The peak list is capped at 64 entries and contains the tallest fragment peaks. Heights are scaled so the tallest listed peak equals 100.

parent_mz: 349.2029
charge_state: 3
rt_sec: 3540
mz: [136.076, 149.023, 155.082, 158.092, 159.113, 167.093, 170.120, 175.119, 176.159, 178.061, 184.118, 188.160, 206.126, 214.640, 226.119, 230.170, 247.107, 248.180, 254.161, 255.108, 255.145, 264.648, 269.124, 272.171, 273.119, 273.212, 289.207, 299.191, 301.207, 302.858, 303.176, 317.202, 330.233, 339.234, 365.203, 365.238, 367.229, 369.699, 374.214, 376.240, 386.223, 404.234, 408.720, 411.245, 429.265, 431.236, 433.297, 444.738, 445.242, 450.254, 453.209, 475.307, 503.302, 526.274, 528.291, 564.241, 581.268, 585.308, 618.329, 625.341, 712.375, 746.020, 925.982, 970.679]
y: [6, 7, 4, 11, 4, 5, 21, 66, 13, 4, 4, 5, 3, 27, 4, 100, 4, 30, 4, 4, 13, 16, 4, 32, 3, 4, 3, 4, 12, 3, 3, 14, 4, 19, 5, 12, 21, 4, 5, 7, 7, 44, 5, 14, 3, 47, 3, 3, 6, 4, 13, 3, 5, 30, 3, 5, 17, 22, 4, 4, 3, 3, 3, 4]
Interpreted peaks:
- 158.092: y1-NH3
- 175.119: y1
- 206.126: y3-NH3(2+)
- 214.640: y3(2+)
- 230.170: intact tag
- 254.161: y2-H2O
- 255.145: y2-NH3
- 272.171: y2
- 289.207: a1
- 317.202: b1
- 365.203: y6(2+)
- 376.240: a2
- 386.223: b2-H2O
- 404.234: b2
- 411.245: y3-NH3
- 475.307: a3
- 503.302: b3
- 526.274: y4-NH3
- 618.329: b4
- 625.341: y5-NH3
- 712.375: y6-NH3
Best hit: (tmt)-SSVDRPR 99%
Modifications: a TMT 6/10/11-plex tag on the N-terminus; Formula: C40[13C]4H77N14[15N]O14; Calculated monoisotopic mass: 1044.5879 Da; Mass error: -1.0 ppm; Intensity explained: 52%; Bond coverage: 6 of 6; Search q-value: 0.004; Species: Homo sapiens; Neutral mass: 1044.587 Da; Order not shown by the fragments: none

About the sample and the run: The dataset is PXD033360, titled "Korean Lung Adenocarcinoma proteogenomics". Species sampled: Homo sapiens. Protein cleavage by trypsin. MS/MS on Q Exactive, fragmentation by HCD.